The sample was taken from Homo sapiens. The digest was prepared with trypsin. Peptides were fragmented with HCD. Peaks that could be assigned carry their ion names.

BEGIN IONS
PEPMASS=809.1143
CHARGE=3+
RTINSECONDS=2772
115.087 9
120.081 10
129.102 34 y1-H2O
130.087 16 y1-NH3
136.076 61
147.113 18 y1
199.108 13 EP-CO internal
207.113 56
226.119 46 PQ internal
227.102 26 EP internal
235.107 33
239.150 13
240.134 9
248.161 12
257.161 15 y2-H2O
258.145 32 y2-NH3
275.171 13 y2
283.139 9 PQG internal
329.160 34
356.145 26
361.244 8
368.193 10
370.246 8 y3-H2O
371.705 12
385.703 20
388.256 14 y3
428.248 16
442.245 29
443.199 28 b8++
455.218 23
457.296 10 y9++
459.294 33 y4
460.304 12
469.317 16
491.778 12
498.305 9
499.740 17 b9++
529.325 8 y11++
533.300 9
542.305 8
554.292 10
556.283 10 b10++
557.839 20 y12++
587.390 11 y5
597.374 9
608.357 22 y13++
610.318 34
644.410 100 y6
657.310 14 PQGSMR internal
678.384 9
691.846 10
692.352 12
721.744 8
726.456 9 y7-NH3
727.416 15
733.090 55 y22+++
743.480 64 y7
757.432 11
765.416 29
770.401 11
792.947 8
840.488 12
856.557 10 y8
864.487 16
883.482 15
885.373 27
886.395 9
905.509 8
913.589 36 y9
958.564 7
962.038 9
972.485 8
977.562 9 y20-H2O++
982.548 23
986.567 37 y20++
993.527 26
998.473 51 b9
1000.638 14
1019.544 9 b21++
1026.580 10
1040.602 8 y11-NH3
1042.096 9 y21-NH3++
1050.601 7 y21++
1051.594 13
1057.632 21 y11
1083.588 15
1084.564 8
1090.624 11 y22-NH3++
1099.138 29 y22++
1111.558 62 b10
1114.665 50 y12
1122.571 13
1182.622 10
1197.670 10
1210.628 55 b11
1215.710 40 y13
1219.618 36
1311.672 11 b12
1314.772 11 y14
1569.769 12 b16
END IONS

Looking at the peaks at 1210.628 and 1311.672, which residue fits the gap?
Between the peaks lies a gap of 101.044, matching threonine (T), for which the residue mass is 101.048.

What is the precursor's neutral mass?
Neutral mass = 3 × (m/z − 1.00728) = 2424.321 Da.

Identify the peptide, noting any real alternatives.
[Acetyl]-GEPQGSMRILVTGGSGLVGKAIQK
Confidence: near certain, 99%